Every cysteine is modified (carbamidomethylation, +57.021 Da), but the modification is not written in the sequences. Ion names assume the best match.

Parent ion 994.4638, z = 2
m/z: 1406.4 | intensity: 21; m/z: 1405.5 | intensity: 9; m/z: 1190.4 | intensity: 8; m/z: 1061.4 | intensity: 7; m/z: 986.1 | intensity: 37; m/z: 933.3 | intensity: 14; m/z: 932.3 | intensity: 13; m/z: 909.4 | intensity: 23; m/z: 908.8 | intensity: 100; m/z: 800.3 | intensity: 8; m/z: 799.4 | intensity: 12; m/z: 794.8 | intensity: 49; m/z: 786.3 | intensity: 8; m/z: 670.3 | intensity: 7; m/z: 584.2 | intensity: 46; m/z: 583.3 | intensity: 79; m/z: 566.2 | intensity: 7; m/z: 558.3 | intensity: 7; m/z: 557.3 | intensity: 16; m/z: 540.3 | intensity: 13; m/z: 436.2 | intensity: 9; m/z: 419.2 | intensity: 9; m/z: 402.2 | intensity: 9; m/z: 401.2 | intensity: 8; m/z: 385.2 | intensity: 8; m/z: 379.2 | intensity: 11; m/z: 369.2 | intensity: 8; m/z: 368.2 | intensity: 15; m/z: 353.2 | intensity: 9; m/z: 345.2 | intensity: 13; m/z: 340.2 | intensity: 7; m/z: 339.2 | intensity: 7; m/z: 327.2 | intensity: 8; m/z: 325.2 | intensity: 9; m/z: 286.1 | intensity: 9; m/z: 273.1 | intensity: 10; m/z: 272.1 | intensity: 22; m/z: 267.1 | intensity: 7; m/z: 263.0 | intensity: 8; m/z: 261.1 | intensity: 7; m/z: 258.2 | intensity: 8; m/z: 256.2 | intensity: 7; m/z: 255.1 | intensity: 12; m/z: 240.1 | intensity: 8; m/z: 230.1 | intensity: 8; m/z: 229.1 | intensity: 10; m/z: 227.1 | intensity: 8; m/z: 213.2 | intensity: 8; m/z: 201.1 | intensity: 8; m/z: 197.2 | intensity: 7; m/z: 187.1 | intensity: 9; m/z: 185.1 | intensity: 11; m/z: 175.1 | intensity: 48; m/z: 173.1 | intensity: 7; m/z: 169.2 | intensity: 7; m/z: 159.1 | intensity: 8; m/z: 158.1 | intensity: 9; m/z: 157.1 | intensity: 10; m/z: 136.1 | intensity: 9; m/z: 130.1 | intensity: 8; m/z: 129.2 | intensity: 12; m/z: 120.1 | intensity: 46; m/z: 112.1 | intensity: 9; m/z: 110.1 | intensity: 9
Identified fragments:
175.1	y1 +R
436.2	y3 +FN
583.3	y4 +F
932.3	y7 +SFD
1061.4	y8 +E
794.8	y12++
908.8	y14++ +LD
173.1	b2 +GD
286.1	b3 +L
401.2	b4 +D
557.3	b5 +R
670.3	b6 +I
799.4	b7 +E
1405.5	b12
157.1	y1-H2O
272.1	y2-NH3
419.2	y3-NH3
566.2	y4-NH3
540.3	b5-NH3
909.4	b8-H2O
258.2	a3
120.1	F immonium
558.3	b5 iso1
800.3	b7 iso1
Peptide call: GDLDRIEQESFDFFNR
ID confidence: high
Modified residues: none | Monoisotopic mass: 1986.9072 Da | Matched intensity: 55% | Stretches of unproven order: G1-D2, S10-D12, F14-N15

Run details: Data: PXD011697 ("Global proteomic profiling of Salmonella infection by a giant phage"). This one is from Salmonella phage SPN3US. The sample: material: cells; medium: M9CA medium with glucose. Digestion enzyme: trypsin. The instrument was Orbitrap Fusion Lumos. Fragment tolerance: 0.5 m/z.